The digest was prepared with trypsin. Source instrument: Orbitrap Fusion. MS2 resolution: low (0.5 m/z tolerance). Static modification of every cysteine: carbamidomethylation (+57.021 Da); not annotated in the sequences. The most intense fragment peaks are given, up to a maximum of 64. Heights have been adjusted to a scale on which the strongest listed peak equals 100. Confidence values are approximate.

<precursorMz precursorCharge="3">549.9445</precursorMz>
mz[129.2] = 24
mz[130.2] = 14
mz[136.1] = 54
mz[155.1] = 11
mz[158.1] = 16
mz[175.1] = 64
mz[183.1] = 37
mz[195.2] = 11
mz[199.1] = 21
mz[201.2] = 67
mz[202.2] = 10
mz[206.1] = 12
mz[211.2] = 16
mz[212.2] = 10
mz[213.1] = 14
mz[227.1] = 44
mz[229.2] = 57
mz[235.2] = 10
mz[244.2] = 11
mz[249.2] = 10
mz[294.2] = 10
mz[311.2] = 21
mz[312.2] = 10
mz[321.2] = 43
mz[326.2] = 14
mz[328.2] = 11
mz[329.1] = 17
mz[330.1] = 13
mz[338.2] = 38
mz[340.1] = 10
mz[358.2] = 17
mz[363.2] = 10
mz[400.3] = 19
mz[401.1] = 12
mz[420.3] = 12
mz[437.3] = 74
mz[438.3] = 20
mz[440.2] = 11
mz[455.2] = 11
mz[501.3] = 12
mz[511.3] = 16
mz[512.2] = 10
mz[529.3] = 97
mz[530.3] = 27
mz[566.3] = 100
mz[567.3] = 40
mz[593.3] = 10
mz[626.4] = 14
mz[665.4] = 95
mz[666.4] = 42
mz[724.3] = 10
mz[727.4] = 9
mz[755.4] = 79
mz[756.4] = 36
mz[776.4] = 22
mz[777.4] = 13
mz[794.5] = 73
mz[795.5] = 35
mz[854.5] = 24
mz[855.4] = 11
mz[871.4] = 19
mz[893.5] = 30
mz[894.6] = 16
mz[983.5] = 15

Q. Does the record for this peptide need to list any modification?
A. None.

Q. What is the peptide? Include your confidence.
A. KAEAEPEVEVEVYR [0.99]

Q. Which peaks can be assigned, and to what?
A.
  175.1 y1
  338.2 y2
  437.3 y3
  566.3 y4
  665.4 y5
  794.5 y6
  893.5 y7
  329.1 b3
  400.3 b4
  529.3 b5
  626.4 b6
  755.4 b7
  854.5 b8
  983.5 b9
  158.1 y1-NH3
  321.2 y2-NH3
  420.3 y3-NH3
  776.4 y6-H2O
  183.1 b2-NH3
  311.2 b3-H2O
  511.3 b5-H2O
  501.3 a5
  136.1 immonium Y
  438.3 y3 M+1
  530.3 b5 M+1
  567.3 y4 M+1
  666.4 y5 M+1
  756.4 b7 M+1
  795.5 y6 M+1
  855.4 b8 M+1
  894.6 y7 M+1

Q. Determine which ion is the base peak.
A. m/z 566.3 corresponds to y4, i.e. the last 4 residues (EVYR), charge 1+.

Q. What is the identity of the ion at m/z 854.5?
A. m/z 854.5 is labelled b8, which refers to the first 8 residues (KAEAEPEV), charge 1+.